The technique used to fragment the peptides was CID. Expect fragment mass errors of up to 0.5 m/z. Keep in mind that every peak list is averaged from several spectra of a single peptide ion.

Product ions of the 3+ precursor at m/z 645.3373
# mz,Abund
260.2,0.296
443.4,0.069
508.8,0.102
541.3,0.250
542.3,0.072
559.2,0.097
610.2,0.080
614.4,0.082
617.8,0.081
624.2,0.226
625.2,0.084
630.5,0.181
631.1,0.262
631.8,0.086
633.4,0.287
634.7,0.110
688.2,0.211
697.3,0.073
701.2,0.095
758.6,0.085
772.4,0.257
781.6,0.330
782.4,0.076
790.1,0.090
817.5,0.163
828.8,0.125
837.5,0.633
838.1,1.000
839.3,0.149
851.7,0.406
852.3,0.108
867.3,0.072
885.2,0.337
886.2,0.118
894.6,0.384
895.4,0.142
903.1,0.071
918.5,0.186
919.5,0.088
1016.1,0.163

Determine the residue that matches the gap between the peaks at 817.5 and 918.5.
The match is threonine (T): gap 101.0, residue mass 101.0.

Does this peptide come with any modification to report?
Yes. What should be reported: oxidation on M14.

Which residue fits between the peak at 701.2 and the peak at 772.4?
The match is alanine (A): gap 71.2, residue mass 71.0.

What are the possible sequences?
  ITDAASAAALMTEM[Oxidation]PAIIK - 99%

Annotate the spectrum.
y2 260.2 | b10(2+) 443.4 | b11(2+) 508.8 | y5 541.3 | y5 iso1 542.3 | b6 559.2 | y11(2+) 617.8 | b13(2+) 624.2 | b14(2+) 697.3 | b8 701.2 | y15-18(2+) 758.6 | b9 772.4 | b16(2+) 781.6 | y7 817.5 | b17(2+) 838.1 | b10-18 867.3 | b10 or b18-18(2+) 885.2 | b18(2+) 894.6 | y8 918.5 | y8 iso1 919.5

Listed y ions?
y2, y5, y7, y8 and y11.

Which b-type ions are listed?
b6, b8, b9, b10, b11, b13, b14, b16, b17 and b18.

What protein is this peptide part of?
Protein YffB (yffB, P24178), residues 73 to 91.

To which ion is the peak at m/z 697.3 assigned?
m/z 697.3 is due to b14(2+), that is, the first 14 residues (ITDAASAAALMTEM), charge 2+.